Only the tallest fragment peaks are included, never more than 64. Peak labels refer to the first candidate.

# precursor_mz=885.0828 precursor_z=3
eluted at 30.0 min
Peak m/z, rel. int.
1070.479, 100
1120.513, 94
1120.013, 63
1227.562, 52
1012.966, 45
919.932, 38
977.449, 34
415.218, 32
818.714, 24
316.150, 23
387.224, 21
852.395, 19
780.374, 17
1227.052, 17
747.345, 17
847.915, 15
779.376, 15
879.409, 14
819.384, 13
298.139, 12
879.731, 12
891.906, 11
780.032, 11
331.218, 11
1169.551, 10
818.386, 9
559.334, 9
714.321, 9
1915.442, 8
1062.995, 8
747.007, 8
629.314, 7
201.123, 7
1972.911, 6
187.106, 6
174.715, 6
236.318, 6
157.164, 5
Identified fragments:
331.22: y2
559.33: y4
779.38: y13++
847.92: y14++
919.93: y16++
977.45: y17++
1012.97: y18++
1070.48: y19++
1120.01: y20++
1169.55: y21++
780.03: y21+++
1227.05: y22++
201.12: b2
316.15: b3
415.22: b4
629.31: b6
298.14: b3-H2O
387.22: a4
879.41: parent-NH3+++
780.37: y21+++ 13C
1120.51: y20++ 13C
Call: VTDVVDADGSHPDLTQEEADLDRR
Confidence: fairly high
Chemical formula: C108H173N33O45; Monoisotopic mass: 2652.2263 Da; Precursor mass error: +0.1 ppm; Backbone bonds with an ion: 11 of 23; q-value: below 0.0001; Source protein: Copper-sensing transcriptional repressor CsoR (csoR, A0A0D8FYY4); Taxon: Ferrimicrobium acidiphilum; Precursor neutral mass: 2652.227 Da; Termini: one end was not made by the enzyme

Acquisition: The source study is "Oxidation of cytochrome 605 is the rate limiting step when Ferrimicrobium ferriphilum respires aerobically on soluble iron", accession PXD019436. The sample was taken from Ferrimicrobium acidiphilum DSM 19497. Sample details: strain: DSM 19497; material: cells. Digestion: trypsin. The fragmentation method was HCD, and the measurements were made on Orbitrap Fusion.